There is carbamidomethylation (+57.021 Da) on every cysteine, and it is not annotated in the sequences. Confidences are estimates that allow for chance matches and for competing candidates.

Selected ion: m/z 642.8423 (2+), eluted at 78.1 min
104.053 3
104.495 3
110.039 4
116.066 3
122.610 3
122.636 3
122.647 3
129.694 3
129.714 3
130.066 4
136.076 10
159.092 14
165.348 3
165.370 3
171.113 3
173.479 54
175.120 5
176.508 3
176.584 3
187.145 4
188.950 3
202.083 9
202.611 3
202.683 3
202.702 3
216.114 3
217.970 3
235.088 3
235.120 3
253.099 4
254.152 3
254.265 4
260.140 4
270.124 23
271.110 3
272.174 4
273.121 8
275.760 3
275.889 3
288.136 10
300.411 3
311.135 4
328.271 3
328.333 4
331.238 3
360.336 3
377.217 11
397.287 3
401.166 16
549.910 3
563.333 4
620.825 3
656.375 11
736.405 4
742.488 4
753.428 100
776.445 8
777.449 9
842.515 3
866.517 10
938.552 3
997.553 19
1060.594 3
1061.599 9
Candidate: WTMLPPEAALR
Probability: 0.99
Lower-ranked matches: n/a
Modifications: none
Chemical formula: C59H93N15O15S
Bond coverage: 5 of 10
Precursor neutral mass: 1283.670 Da
Order not fixed by the main ion series: W1-T2, P6-L10
Peak annotations: y1 175.120, y6 656.375, y7 753.428, y7++ 377.217, y8 866.517, y9 997.553, b2 288.136, y7-NH3 736.405, b2-H2O 270.124, b3-H2O 401.166, a2 260.140, M immonium 104.053, W immonium 159.092

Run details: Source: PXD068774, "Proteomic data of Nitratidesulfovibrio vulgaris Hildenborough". The specimen is from Nitratidesulfovibrio vulgaris str. Hildenborough. The sample: strain: Hildenborough DSM 644; material: whole cell pellet; treatment: no sulfamethoxazole; dose: 0 µM; medium: hydrogen, acetate, sulfate; time: day 31, late stationary phase; extract: tryptic digest of crude extract. Cleavage enzyme: trypsin. The instrument was Orbitrap Fusion, and the fragmentation method was HCD.